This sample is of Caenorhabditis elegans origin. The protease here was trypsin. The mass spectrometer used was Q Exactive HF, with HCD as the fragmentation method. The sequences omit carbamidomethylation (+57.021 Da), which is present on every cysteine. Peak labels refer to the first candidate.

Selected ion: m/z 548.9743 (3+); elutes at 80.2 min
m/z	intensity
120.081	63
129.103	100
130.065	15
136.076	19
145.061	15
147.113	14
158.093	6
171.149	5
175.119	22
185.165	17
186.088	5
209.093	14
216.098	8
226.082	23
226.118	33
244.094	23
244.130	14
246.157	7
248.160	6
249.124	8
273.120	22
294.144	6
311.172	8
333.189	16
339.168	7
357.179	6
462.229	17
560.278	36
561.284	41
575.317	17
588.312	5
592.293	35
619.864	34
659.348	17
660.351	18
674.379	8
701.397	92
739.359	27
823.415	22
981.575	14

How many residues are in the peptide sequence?
14 residues in total.

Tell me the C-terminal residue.
Arginine (R)

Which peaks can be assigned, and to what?
Y immonium = 136.076 | y1-NH3 = 158.093 | y1 = 175.119 | b2-H2O = 226.118 | b2 = 244.130 | y3 = 333.189 | y4 = 462.229 | y5 = 575.317 | y11 2+ = 619.864 | y6 = 674.379 | y12 2+ = 701.397 | y9 = 981.575

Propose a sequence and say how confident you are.
DKYTRPPIVLEASR [firm]

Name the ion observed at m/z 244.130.
The ion b2 gives the peak at m/z 244.130; it corresponds to the first 2 residues (DK), charge 1+.

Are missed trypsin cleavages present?
1 found, after K2.